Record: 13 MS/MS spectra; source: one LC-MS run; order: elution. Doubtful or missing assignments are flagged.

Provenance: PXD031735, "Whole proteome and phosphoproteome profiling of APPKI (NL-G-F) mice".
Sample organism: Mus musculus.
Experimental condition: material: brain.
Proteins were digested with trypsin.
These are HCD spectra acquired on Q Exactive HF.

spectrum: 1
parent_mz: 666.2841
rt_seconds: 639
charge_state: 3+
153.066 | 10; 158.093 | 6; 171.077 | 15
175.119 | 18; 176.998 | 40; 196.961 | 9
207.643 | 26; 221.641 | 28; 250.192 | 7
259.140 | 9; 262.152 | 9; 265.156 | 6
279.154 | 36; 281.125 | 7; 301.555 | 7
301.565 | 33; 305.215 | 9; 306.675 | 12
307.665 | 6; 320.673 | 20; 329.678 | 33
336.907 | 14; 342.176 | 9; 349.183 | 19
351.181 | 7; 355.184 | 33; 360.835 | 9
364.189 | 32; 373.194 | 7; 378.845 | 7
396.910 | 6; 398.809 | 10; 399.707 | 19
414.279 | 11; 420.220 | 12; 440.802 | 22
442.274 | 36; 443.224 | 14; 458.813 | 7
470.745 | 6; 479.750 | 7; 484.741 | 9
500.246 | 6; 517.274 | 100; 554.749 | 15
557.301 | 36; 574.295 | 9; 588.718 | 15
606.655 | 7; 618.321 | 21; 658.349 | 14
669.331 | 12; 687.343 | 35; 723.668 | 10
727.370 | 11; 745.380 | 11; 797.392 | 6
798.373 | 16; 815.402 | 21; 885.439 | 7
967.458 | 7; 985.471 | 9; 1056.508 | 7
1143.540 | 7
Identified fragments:
y1 +R: 175.12
y2 +S: 262.15
y3 +S: 349.18
y4 +A: 420.22
y5 +P: 517.27
y5^2+: 259.14
y6 +T: 618.32
b1 +(tmtpro)-H: 442.27
b1^2+: 221.64
b2 +D: 557.30
b2^2+: 279.15
b3 +T: 658.35
b3^2+: 329.68
y1-NH3: 158.09
y5-NH3: 500.25
y7-H3PO4: 687.34
y8-H3PO4: 815.40
b3-H2O^2+: 320.67
b4-H3PO4: 727.37
b4-H3PO4^2+: 364.19
b5-H3PO4^2+: 399.71
b6-H3PO4: 885.44
b6-H3PO4^2+: 443.22
a1: 414.28
tag ion: 305.22
Sequences that fit:
#1 (tmtpro)-HDTS(ph)ASTQS(ph)TPASSR [possible, 45%]
#2 (tmtpro)-HDTSAS(ph)TQS(ph)TPASSR [possible, 45%]
The fragments leave the site open.
Neutral mass: 1995.830 Da

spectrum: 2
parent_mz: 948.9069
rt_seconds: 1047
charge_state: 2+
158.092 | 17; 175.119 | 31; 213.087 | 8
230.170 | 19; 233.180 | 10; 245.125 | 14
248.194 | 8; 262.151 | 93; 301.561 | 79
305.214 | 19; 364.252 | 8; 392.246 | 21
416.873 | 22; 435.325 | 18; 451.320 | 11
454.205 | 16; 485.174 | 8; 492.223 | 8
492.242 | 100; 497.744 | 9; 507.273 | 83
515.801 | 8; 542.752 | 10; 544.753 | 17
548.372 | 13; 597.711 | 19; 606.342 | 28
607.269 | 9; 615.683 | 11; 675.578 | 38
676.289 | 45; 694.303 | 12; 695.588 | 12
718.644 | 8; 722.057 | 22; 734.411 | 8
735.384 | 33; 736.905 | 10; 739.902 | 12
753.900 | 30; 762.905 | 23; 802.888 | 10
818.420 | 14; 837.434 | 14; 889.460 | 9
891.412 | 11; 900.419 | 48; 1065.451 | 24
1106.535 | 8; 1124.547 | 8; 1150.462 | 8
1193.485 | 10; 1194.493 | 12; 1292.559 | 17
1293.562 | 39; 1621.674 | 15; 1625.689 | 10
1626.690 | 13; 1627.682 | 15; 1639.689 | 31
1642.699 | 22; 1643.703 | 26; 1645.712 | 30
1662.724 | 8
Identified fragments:
y1 +R: 175.12
y2 +S: 262.15
y4 +TE: 492.24
y5 +D: 607.27
y6 +S: 694.30
b1 +(tmtpro)-S: 392.25
b2 +D: 507.27
b3 +V: 606.34
b4 +E: 735.38
y1-NH3: 158.09
y2-NH3: 245.13
y6-H2O: 676.29
y11-H3PO4: 1193.49
y12-H3PO4: 1292.56
b5-H3PO4: 818.42
b6-H3PO4: 889.46
a1: 364.25
tag ion: 305.21
y11-H3PO4 isotope: 1194.49
Sequences that fit:
#1 (tmtpro)-SDVET(ph)ATDSDTESR [likely, 70%]
#2 (tmtpro)-SDVETAT(ph)DSDTESR [unlikely, 15%]
#3 (tmtpro)-SDVETATDS(ph)DTESR [unlikely, 15%]
The fragments leave the site open.
Neutral mass: 1895.799 Da

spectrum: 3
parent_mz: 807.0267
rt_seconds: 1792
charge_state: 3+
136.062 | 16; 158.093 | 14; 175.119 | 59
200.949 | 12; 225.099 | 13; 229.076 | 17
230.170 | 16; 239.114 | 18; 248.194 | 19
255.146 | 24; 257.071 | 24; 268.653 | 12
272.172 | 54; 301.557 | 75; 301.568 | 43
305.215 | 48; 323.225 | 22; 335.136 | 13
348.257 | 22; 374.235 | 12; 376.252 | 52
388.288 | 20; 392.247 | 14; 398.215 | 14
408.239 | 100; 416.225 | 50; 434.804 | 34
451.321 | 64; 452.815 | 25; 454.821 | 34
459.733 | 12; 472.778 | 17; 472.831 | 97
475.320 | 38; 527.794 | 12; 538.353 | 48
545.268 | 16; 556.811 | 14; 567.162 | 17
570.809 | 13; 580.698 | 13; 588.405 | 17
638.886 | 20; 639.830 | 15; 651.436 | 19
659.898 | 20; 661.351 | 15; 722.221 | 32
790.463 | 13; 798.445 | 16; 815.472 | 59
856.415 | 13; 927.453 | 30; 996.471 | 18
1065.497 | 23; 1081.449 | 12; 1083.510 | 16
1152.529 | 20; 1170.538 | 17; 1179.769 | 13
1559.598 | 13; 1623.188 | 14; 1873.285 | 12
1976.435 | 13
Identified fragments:
y1 +R: 175.12
y2 +P: 272.17
y4 +GS: 416.23
y5 +E: 545.27
b5: 815.47
b5^2+: 408.24
b8^2+ +THS: 570.81
y1-NH3: 158.09
y2-NH3: 255.15
y4-H2O: 398.22
y8-H3PO4: 856.42
y9-H3PO4: 927.45
b5-NH3: 798.45
tag ion: 305.22
Sequences that fit:
#1 (tmtpro)-RAPADTHSSS(ph)AES(ph)IEGSPR [possible, 45%]
#2 (tmtpro)-RAPADTHSS(ph)SAES(ph)IEGSPR [unlikely, 30%]
The fragments leave the site open.
Neutral mass: 2418.058 Da

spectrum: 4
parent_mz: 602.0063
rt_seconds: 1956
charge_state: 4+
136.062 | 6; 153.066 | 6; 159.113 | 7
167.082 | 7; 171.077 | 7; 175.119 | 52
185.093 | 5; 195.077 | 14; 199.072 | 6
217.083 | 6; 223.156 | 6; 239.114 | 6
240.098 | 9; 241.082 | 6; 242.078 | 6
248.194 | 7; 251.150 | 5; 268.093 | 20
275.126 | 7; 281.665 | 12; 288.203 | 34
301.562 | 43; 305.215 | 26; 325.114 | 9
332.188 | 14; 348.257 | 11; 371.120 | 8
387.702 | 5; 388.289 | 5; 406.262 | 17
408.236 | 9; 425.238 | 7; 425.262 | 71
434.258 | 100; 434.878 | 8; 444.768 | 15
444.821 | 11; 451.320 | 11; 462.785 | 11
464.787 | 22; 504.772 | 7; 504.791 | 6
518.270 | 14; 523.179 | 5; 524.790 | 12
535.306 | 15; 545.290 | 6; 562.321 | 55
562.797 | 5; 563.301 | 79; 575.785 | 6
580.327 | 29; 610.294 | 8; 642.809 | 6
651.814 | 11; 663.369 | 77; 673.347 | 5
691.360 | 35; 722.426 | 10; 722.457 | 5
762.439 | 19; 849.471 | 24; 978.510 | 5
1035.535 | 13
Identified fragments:
y1 +R: 175.12
y2 +I: 288.20
y3 +H: 425.26
y4 +H: 562.32
y4^2+: 281.67
y5 +T: 663.37
y5^2+: 332.19
y6 +V: 762.44
y7 +S: 849.47
y7^2+: 425.24
y8 +E: 978.51
y9 +G: 1035.54
y9^2+: 518.27
y10^2+ +D: 575.79
b1 +(tmtpro)-E: 434.26
b2 +E: 563.30
b3 +Q: 691.36
y3-NH3: 408.24
y11-H3PO4^2+: 610.29
b2-H2O: 545.29
b3-H2O: 673.35
a1: 406.26
a2: 535.31
int(DT-H2O): 199.07
int(DT): 217.08
int(HI-CO): 223.16
int(TH): 239.11
int(HI): 251.15
int(HH): 275.13
tag ion: 305.22
Sequences that fit:
#1 (tmtpro)-EEQT(ph)DTS(ph)DGESVTHHIR [possible, 50%]
#2 (tmtpro)-EEQTDT(ph)S(ph)DGESVTHHIR [possible, 40%]
#3 (tmtpro)-EEQT(ph)DT(ph)SDGESVTHHIR [unlikely, 5%]
The fragments leave the site open.
Neutral mass: 2403.996 Da

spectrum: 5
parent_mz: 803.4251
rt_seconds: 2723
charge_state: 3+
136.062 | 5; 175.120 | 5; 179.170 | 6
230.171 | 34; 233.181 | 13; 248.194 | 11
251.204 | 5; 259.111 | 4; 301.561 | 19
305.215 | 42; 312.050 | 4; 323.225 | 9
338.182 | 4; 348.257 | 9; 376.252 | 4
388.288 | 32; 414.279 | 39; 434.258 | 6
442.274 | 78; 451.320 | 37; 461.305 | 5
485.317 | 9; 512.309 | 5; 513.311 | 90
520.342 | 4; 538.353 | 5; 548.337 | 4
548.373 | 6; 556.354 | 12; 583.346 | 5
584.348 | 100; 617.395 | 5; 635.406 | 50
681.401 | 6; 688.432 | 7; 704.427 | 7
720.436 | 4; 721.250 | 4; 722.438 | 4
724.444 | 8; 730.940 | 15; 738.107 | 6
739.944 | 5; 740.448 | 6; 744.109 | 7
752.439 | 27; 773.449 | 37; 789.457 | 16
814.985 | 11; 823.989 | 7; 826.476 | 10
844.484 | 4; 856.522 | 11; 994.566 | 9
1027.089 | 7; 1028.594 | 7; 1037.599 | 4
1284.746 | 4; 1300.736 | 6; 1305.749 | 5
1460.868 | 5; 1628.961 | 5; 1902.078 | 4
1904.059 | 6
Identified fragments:
y1 +K(tmtpro): 451.32
y2 +S: 538.35
y3 +P: 635.41
b1 +(tmtpro)-H: 442.27
b2 +A: 513.31
b3 +A: 584.35
b4 +P: 681.40
b5 +A: 752.44
b9^2+: 720.44
y2-H2O: 520.34
y3-H2O: 617.40
y4-H3PO4: 704.43
a1: 414.28
a2: 485.32
a3: 556.35
a5: 724.44
int(PSAK(tmtpro)): 688.43
int(PAPSAK(tmtpro)): 856.52
tag ion: 305.22
Sequences that fit:
#1 (tmtpro)-HAAPAPSAK(tmtpro)S(ph)S(ph)PSK(tmtpro) [probable, 85%]
#2 (tmtpro)-HAAPAPS(ph)AK(tmtpro)S(ph)SPSK(tmtpro) [unlikely, 10%]
#3 (tmtpro)-HAAPAPS(ph)AK(tmtpro)SS(ph)PSK(tmtpro) [unlikely, 5%]
The fragments leave the site open.
Mods: a TMTpro tag on the N-terminus, a TMTpro tag on K9, phosphorylation on S10, phosphorylation on S11 and a TMTpro tag on K14
Error: +2.1 ppm
Neutral mass: 2407.253 Da

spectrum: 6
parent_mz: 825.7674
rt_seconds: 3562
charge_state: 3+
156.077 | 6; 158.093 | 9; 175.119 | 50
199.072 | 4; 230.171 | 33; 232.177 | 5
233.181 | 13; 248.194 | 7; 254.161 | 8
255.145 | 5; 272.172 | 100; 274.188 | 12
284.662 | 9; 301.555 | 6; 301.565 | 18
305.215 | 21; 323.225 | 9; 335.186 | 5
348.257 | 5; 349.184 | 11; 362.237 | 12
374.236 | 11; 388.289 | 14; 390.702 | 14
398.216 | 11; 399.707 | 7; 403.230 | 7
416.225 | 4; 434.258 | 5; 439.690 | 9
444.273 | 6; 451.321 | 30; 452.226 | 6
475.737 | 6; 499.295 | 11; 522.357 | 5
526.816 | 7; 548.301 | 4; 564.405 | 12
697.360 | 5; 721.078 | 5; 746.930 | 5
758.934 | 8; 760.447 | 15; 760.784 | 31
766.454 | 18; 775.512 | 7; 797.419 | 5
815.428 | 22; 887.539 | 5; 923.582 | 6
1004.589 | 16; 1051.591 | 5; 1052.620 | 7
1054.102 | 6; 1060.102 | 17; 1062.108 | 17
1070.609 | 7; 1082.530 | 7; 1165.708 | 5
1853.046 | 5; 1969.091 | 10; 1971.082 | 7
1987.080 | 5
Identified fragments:
y1 +R: 175.12
y2 +P: 272.17
b1 +(tmtpro)-G: 362.24
b3 +K(tmtpro)E: 923.58
b4 +E: 1052.62
b4^2+: 526.82
b5 +L: 1165.71
y1-NH3: 158.09
y2-H2O: 254.16
y2-NH3: 255.15
y4-H3PO4: 398.22
y6-H3PO4: 887.54
y6-H3PO4^2+: 444.27
tag ion: 305.22
Sequences that fit:
#1 (tmtpro)-GK(tmtpro)EELSAS(ph)GK(tmtpro)GS(ph)PR [likely, 75%]
#2 (tmtpro)-GK(tmtpro)EELS(ph)ASGK(tmtpro)GS(ph)PR [unlikely, 25%]
The fragments leave the site open.
Neutral mass: 2474.280 Da

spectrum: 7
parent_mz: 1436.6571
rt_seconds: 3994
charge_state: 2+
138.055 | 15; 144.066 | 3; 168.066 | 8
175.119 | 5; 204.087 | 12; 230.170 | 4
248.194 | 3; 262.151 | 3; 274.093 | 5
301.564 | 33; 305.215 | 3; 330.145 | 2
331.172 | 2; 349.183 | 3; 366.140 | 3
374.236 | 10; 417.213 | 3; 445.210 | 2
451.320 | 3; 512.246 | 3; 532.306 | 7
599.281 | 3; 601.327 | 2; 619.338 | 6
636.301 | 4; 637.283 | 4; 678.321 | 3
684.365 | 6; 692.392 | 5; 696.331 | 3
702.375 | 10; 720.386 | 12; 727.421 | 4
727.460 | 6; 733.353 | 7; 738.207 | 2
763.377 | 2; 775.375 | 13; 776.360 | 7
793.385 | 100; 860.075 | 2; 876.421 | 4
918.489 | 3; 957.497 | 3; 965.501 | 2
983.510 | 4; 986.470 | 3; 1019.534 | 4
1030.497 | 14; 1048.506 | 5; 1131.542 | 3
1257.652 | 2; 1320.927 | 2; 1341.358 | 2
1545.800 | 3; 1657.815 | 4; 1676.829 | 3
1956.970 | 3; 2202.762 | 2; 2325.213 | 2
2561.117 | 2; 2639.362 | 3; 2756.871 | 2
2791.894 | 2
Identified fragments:
y1 +R: 175.12
y2 +S: 262.15
y3 +S: 349.18
y4 +Y: 512.25
y5 +S: 599.28
y6 +P: 696.33
y7 +P: 793.39
y3-H2O: 331.17
y6-H2O: 678.32
y7-H2O: 775.38
y7-NH3: 776.36
y8-H3PO4: 876.42
y10-H3PO4: 1030.50
y11-H3PO4: 1131.54
y17-H3PO4: 1657.82
y20-H3PO4: 1956.97
b3-H3PO4: 532.31
b4-H3PO4: 619.34
b5-H3PO4: 720.39
b7-H3PO4: 918.49
b8-H3PO4: 1019.53
b14-H3PO4: 1545.80
int(PPSY): 445.21
tag ion: 305.22
Sequences that fit:
#1 (tmtpro)-S(ph)GTSTPTTPGSTAITPGT(ph)PPSYSSR [possible, 55%]
#2 (tmtpro)-S(ph)GTSTPTTPGSTAIT(ph)PGTPPSYSSR [unlikely, 20%]
#3 (tmtpro)-SGT(ph)STPTTPGSTAITPGT(ph)PPSYSSR [unlikely, 10%]
The fragments leave the site open.
Neutral mass: 2871.300 Da

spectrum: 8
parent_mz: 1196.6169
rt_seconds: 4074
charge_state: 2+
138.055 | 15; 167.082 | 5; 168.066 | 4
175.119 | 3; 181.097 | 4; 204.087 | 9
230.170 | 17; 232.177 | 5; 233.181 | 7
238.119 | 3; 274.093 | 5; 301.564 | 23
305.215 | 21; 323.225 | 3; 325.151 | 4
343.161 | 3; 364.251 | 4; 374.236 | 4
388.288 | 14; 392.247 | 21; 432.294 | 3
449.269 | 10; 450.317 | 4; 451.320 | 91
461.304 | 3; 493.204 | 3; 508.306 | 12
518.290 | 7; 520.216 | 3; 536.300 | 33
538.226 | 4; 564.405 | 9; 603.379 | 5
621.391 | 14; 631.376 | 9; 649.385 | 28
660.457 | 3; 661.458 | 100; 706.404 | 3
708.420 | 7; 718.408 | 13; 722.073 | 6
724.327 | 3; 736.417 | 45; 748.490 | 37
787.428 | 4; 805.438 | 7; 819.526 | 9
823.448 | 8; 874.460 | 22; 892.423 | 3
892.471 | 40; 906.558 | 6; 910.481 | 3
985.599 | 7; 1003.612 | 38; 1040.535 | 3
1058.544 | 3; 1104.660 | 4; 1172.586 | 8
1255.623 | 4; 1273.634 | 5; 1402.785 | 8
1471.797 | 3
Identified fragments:
y1 +K(tmtpro): 451.32
y2 +L: 564.41
y3 +P: 661.46
y4 +S: 748.49
y5 +A: 819.53
y6 +S: 906.56
y7 +P: 1003.61
y8 +T: 1104.66
y11 +PSN: 1402.79
b1 +(tmtpro)-S: 392.25
b2 +G: 449.27
b3 +S: 536.30
b4 +L: 649.39
b5 +S: 736.42
b6 +S: 823.45
y7-H2O: 985.60
y12-H3PO4: 1471.80
b3-H2O: 518.29
b4-H2O: 631.38
b5-H2O: 718.41
b6-H2O: 805.44
b7-H3PO4: 892.47
a1: 364.25
a3: 508.31
a4: 621.39
a5: 708.42
int(PSAS): 343.16
tag ion: 305.22
Sequences that fit:
#1 (tmtpro)-SGSLSSS(ph)PSNTPSASPLK(tmtpro) [probable, 95%]
Mods: a TMTpro tag on the N-terminus, phosphorylation on S7 and a TMTpro tag on K18
Error: +0.5 ppm
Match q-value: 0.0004
Neutral mass: 2391.219 Da

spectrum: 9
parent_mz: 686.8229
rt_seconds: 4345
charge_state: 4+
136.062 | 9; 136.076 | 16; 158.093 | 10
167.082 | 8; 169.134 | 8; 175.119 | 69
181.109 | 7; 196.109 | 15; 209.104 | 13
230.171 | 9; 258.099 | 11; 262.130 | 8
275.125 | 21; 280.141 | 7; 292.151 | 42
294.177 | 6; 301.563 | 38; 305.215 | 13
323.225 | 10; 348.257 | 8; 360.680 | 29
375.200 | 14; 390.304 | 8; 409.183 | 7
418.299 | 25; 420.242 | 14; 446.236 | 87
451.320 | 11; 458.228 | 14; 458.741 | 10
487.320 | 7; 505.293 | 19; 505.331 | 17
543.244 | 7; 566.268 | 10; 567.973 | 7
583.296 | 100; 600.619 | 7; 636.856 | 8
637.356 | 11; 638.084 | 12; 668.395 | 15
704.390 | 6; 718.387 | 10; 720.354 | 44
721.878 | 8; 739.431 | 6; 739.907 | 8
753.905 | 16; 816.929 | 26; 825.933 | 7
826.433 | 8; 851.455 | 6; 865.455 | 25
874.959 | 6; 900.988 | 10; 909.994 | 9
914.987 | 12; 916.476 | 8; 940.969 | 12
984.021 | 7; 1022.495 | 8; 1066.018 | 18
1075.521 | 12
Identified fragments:
y1 +R: 175.12
y3 +AE: 375.20
y4 +A: 446.24
y5 +H: 583.30
y5^2+: 292.15
y6 +H: 720.35
y6^2+: 360.68
y8 +PV: 916.48
y8^2+: 458.74
b1 +(tmtpro)-L: 418.30
b2 +S: 505.33
b3 +Y: 668.40
b4 +A: 739.43
b7^2+ +GGR: 505.29
y1-NH3: 158.09
y5-NH3: 566.27
b2-H2O: 487.32
b10-H3PO4^2+: 636.86
b11-H3PO4^2+: 718.39
b12-H3PO4^2+: 753.91
a1: 390.30
int(HA-CO): 181.11
int(HA): 209.10
int(HH): 275.13
int(HAA): 280.14
int(HAAE): 409.18
Imm-Y: 136.08
tag ion: 305.22
b10-H3PO4^2+ isotope: 637.36
Sequences that fit:
#1 (tmtpro)-LSYAGGRPPS(ph)YAGS(ph)PVHHAAER [probable, 90%]
#2 (tmtpro)-LSYAGGRPPS(ph)Y(ph)AGSPVHHAAER [unlikely, 5%]
The fragments leave the site open.
Mods: a TMTpro tag on the N-terminus, phosphorylation on S10 and phosphorylation on S14
Error: +1.1 ppm
Neutral mass: 2743.262 Da

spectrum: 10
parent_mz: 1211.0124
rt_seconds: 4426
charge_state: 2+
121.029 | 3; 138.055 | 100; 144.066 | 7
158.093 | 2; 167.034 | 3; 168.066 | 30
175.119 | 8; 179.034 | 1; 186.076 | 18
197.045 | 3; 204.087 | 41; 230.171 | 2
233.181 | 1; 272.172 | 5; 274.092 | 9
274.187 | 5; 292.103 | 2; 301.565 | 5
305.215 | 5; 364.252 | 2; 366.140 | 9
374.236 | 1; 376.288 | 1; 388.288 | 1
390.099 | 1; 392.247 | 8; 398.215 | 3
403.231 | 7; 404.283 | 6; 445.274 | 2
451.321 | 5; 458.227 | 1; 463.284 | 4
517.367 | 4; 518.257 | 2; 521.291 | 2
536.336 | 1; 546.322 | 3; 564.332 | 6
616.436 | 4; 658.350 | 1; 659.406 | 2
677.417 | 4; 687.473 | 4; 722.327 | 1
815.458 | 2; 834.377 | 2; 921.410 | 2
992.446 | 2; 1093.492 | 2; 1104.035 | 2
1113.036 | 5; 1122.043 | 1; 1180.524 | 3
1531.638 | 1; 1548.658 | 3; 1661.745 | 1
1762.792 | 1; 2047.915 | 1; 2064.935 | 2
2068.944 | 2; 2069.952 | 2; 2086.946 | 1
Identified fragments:
y1 +R: 175.12
y2 +V: 274.19
y3 +E: 403.23
y4 +D: 518.26
y7 +GMQ: 834.38
y8 +S: 921.41
y9 +A: 992.45
y10 +T: 1093.49
y11 +S: 1180.52
b1 +(tmtpro)-S: 392.25
b2 +A: 463.28
b3 +T: 564.33
b4 +L: 677.42
y1-NH3: 158.09
b2-H2O: 445.27
b3-H2O: 546.32
b4-H2O: 659.41
a1: 364.25
a3: 536.34
tag ion: 305.22
Sequences that fit:
#1 (tmtpro)-SATLS(ph)S(ph)TESTASGMQDEVR [possible, 45%]
#2 (tmtpro)-SATLS(ph)ST(ph)ESTASGMQDEVR [unlikely, 30%]
#3 (tmtpro)-SATLSS(ph)T(ph)ESTASGMQDEVR [unlikely, 20%]
The fragments leave the site open.
Neutral mass: 2420.010 Da

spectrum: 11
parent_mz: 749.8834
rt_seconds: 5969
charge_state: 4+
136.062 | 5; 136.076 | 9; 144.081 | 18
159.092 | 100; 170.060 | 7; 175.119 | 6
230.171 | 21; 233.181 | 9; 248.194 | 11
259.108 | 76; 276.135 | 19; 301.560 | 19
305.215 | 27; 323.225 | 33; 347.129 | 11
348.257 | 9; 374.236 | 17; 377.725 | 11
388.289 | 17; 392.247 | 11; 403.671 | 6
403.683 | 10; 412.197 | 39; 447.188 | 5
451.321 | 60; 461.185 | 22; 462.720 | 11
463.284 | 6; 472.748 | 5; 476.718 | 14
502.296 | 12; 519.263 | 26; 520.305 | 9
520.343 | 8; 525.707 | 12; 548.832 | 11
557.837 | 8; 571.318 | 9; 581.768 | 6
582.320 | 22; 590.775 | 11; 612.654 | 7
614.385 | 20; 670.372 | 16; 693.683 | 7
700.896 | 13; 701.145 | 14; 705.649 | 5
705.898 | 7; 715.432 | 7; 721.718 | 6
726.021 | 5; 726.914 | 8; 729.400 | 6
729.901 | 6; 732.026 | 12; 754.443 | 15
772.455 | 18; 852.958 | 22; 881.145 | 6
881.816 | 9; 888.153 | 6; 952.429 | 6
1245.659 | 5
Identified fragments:
y1 +K(tmtpro): 451.32
b1 +(tmtpro)-S: 392.25
b6^2+: 670.37
b7^2+ +L: 726.91
b9^2+ +HD: 852.96
y2-H3PO4: 520.34
y5-H3PO4^2+: 472.75
tag ion: 305.22
Sequences that fit:
#1 (tmtpro)-SK(tmtpro)EEQELHDIHS(ph)TRS(ph)K(tmtpro) [possible, 45%]
#2 (tmtpro)-SK(tmtpro)EEQELHDIHST(ph)RS(ph)K(tmtpro) [unlikely, 35%]
#3 (tmtpro)-SK(tmtpro)EEQELHDIHS(ph)T(ph)RSK(tmtpro) [unlikely, 5%]
The fragments leave the site open.
Neutral mass: 2995.504 Da

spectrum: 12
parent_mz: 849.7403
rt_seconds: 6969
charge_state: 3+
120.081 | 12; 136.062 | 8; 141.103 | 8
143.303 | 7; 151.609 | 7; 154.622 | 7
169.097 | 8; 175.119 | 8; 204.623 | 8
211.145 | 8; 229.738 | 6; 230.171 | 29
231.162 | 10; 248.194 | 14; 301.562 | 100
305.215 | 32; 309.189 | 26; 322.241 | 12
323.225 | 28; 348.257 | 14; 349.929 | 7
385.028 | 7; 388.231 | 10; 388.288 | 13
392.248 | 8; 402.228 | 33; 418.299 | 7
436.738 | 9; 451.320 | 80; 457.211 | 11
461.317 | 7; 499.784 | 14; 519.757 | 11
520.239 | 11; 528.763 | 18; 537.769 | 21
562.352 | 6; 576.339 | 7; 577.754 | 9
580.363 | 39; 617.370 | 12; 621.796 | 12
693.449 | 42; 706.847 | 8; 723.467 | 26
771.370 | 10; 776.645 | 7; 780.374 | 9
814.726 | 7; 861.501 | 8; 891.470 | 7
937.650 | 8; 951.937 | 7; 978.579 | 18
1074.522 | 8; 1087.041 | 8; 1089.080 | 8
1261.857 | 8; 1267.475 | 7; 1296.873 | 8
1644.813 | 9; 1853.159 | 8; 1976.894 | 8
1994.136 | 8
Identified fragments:
y1 +K(tmtpro): 451.32
y2 +E: 580.36
y3 +L: 693.45
y6 +GEV: 978.58
y11^2+: 780.37
b1 +(tmtpro)-R: 461.32
b1^2+: 231.16
y2-H2O: 562.35
y11-H2O^2+: 771.37
b3-H3PO4: 617.37
b3-H3PO4^2+: 309.19
b4-H3PO4^2+: 402.23
tag ion: 305.22
Sequences that fit:
#1 (tmtpro)-RSS(ph)WSS(ph)DEGIGEVLEK(tmtpro) [unlikely, 35%]
#2 (tmtpro)-RSS(ph)WS(ph)SDEGIGEVLEK(tmtpro) [unlikely, 30%]
#3 (tmtpro)-RS(ph)SWSS(ph)DEGIGEVLEK(tmtpro) [unlikely, 15%]
#4 (tmtpro)-RS(ph)SWS(ph)SDEGIGEVLEK(tmtpro) [unlikely, 15%]
The fragments leave the site open.
Neutral mass: 2546.199 Da

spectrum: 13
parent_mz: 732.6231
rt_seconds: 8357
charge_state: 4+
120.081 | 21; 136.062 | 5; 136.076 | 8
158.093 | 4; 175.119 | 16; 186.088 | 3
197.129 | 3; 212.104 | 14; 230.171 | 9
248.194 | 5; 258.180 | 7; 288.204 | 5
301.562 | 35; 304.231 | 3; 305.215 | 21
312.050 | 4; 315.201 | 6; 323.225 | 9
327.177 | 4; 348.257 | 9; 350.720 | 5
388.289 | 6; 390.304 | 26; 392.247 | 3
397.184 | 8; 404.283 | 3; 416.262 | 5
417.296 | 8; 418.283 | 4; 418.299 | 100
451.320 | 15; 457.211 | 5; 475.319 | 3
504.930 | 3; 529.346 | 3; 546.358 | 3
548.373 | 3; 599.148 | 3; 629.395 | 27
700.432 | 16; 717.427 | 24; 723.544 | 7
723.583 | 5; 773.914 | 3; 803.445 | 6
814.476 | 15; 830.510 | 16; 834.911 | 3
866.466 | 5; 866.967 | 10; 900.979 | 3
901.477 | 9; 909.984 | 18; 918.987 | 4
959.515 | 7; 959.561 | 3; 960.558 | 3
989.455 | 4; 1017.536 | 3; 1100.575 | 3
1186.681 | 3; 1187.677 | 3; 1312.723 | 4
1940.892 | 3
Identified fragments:
y1 +R: 175.12
y2 +I: 288.20
y3 +Q: 416.26
y4 +I: 529.35
y6 +ST: 717.43
y7 +L: 830.51
y8 +E: 959.56
y10 +VQ: 1186.68
b1 +(tmtpro)-I: 418.30
b3 +PN: 629.40
b4 +A: 700.43
b5 +N: 814.48
y1-NH3: 158.09
y12-H3PO4: 1312.72
y14-H3PO4^2+: 803.45
a1: 390.30
int(NA): 186.09
int(PN): 212.10
int(PNAN): 397.18
tag ion: 305.22
y8 isotope: 960.56
y10 isotope: 1187.68
Sequences that fit:
#1 (tmtpro)-IPNANVSGS(ph)HRGS(ph)VQELSTIQIR [possible, 55%]
#2 (tmtpro)-IPNANVS(ph)GSHRGS(ph)VQELSTIQIR [unlikely, 35%]
The fragments leave the site open.
Neutral mass: 2926.463 Da